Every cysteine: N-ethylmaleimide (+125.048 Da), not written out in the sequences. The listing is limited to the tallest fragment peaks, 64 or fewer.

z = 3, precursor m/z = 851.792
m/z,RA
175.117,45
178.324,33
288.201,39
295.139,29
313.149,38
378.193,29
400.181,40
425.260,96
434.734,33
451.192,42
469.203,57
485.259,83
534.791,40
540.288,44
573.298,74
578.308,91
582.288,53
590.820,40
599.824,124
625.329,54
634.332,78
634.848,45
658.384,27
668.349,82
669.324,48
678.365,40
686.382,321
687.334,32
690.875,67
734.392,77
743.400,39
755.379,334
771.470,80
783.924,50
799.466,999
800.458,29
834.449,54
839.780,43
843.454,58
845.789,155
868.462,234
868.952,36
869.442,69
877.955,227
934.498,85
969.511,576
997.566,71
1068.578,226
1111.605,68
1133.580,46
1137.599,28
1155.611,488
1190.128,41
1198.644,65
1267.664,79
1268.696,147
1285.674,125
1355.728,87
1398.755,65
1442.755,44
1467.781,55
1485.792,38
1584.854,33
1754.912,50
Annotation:
175.117 y1 +R
288.201 y2 +L
425.260 y3 +H
540.288 y4 +D
668.349 y5 +Q
755.379 y6 +S
378.193 y6++
868.462 y7 +L
434.734 y7++
969.511 y8 +T
485.259 y8++
1068.578 y9 +V
534.791 y9++
1155.611 y10 +S
578.308 y10++
1268.696 y11 +L
634.848 y11++
1355.728 y12 +S
678.365 y12++
1442.755 y13 +S
1754.912 y16 +PTN
877.955 y16++
934.498 y17++ +L
573.298 b5
686.382 b6 +I
799.466 b7 +L
997.566 b9 +PT
1111.605 b10 +N
1198.644 b11 +S
599.824 b11++
1285.674 b12 +S
1398.755 b13 +L
1485.792 b14 +S
743.400 b14++
1584.854 b15 +V
843.454 b16++ +T
1133.580 b21++
1190.128 b22++ +L
1137.599 y10-H2O
868.952 y16-H2O++
869.442 y16-NH3++
590.820 b11-H2O++
1267.664 b12-H2O
634.332 b12-H2O++
690.875 b13-H2O++
1467.781 b14-H2O
734.392 b14-H2O++
783.924 b15-H2O++
834.449 b16-H2O++
658.384 a6
771.470 a7
845.789 prec-H2O+++
295.139 internal-PTN-H2O
313.149 internal-PTN
400.181 internal-PTNS
Call: RDTSLILPTNSSLSVTLSQDHLR
Assignment confidence: very strong, 99%
PTMs: none
Formula: C108H185N33O38
Monoisotopic mass: 2552.3558 Da
Backbone bonds with an ion: 17 of 22
Observed mass: 2552.354 Da
Residues whose order the peaks leave open: R1-L5, P8-T9

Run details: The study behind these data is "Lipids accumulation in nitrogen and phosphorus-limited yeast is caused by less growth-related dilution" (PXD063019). Species listed for the study: Yarrowia lipolytica and Rhodotorula toruloides. Recorded for this sample: strain: IFO0880; material: cells; method: label-free data-dependent acquisition, Orbitrap Fusion Lumos. The proteins underwent trypsin digestion. Note that fragmentation was by HCD.